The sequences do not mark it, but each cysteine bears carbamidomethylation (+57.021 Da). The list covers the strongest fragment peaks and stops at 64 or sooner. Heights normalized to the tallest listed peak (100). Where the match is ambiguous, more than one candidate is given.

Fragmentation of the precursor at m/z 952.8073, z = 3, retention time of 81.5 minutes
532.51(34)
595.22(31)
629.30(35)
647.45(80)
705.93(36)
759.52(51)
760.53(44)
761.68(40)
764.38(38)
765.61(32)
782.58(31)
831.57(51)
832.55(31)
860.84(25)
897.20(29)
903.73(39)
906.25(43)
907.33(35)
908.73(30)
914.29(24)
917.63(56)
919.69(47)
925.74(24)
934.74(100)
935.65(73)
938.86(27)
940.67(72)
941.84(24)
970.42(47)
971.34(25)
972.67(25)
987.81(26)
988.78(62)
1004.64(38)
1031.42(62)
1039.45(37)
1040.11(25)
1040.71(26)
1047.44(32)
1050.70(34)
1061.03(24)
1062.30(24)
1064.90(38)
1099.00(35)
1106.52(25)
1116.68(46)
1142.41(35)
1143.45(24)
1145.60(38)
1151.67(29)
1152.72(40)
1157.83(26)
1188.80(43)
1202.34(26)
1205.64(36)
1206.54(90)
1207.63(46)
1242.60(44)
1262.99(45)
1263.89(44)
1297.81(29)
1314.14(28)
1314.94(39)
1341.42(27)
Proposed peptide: YATAEEVANTIVFLASDAASAIN(deam)GTAQR at M+1
Posterior probability: 0.45
Next best: YATAEEVAN(deam)TIVFLASDAASAIN(deam)GTAQR (confidence 0.10); something unlisted (confidence 0.45)
A deamidated peptide is hard to tell from a heavier isotope of the unmodified one.
Assigned peaks for the first candidate: y5+ = 532.51 | y6+ = 647.45 | y7+ = 760.53 | b7+ = 764.38 | y8+ = 831.57 | y8+ isotope = 832.55 | y18++ = 903.73 | y10-NH3+ = 972.67 | y23-H2O++ = 1151.67 | b27++ = 1341.42

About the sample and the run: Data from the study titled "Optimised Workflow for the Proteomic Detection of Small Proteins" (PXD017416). Sample: Bacillus subtilis subsp. subtilis str. 168. Sample conditions: strain: 168 trp+; material: cells (intracellular proteins); extract: Arg-C digest; method: LTQ Orbitrap Elite, CID. Tandem mass spectra were obtained by CID. Low-resolution MS/MS; allow 0.5 m/z on fragment masses.